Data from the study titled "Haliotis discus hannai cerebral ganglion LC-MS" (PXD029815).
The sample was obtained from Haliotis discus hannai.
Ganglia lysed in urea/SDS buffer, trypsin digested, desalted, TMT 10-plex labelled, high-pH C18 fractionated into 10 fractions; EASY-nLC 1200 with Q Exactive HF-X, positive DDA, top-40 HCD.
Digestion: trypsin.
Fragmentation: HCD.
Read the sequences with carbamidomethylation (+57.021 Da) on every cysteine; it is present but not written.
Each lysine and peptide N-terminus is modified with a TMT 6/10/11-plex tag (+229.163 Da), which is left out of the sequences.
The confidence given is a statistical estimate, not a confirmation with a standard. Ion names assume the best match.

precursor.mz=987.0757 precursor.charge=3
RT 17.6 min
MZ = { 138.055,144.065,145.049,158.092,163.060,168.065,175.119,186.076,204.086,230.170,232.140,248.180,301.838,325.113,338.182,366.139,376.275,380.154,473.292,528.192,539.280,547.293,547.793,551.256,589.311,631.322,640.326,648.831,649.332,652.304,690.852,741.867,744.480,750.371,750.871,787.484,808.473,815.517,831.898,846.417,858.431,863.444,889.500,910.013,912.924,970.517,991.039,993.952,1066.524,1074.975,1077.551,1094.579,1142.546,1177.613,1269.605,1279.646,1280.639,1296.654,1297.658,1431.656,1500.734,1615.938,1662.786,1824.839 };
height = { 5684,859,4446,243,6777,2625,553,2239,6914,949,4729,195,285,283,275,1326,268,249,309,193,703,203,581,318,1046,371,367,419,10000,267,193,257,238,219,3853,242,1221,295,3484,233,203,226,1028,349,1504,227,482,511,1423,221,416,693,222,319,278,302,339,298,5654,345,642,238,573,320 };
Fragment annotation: {"HexNAc fragment oxonium": 138.055, "HexNAc fragment oxonium": 144.065, "y1-NH3": 158.092, "HexNAc-2H2O oxonium": 168.065, "y1": 175.119, "HexNAc-H2O oxonium": 186.076, "HexNAc oxonium": 204.086, "intact tag": 230.170, "y2": 232.140, "HexHexNAc oxonium": 366.139, "Hex2HexNAc oxonium": 528.192, "Y0^2": 547.793, "y5": 551.256, "Y1^2": 649.332, "y6": 652.304, "Y2^2": 750.871, "Y3^2": 831.898, "b6-NH3": 846.417, "b6": 863.444, "Y4^2": 912.924, "Y5^2": 993.952, "Y0": 1094.579, "Y1": 1297.658, "Y2": 1500.734, "Y3": 1662.786, "Y4": 1824.839}
Best match: N[+1864.6342]VTFGDGR
Match probability: 0.90
Chemical formula: C114[13C]4H192N15[15N]O70 | Calculated monoisotopic mass: 2958.2061 Da | Error: -0.3 ppm | Intensity explained: 68% | Bonds covered: 4 of 7 | Measured neutral mass: 2958.205 Da